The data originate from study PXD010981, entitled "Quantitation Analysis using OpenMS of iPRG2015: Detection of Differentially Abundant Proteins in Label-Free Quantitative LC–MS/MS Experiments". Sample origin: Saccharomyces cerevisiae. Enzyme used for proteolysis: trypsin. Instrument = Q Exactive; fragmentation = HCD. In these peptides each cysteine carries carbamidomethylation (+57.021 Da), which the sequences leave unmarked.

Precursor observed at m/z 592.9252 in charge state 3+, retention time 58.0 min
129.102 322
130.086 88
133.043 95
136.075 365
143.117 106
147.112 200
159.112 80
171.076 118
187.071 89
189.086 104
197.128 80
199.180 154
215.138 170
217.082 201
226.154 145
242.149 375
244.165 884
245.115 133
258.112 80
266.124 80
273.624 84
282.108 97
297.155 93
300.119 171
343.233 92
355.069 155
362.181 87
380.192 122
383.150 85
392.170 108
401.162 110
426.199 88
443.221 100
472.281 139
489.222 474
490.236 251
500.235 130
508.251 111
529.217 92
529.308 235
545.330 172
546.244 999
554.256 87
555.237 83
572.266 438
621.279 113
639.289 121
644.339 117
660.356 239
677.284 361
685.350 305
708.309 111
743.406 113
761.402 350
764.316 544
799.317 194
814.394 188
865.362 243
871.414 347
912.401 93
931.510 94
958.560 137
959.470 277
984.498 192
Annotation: 392.170 (y3 +CGR), 489.222 (y4 +P), 245.115 (y4++), 546.244 (y5 +G), 273.624 (y5++), 677.284 (y6 +M), 764.316 (y7 +S), 865.362 (y8 +T), 380.192 (b3 +ELH), 508.251 (b4 +Q), 639.289 (b5 +M), 799.317 (b6 +C), 912.401 (b7 +L), 529.217 (y5-NH3), 362.181 (b3-H2O), 490.236 (b4-H2O), 621.279 (b5-H2O), 215.138 (a2), 133.043 (imm. C(cam))
Top hit: ELHQMCLTSMGPCGR
Estimated confidence: confident, 99%
Calculated mass: 1775.7576 Da
Taxon: Saccharomyces cerevisiae
Observed mass: 1775.754 Da
Order not fixed by the main ion series: E1-H3, C13-R15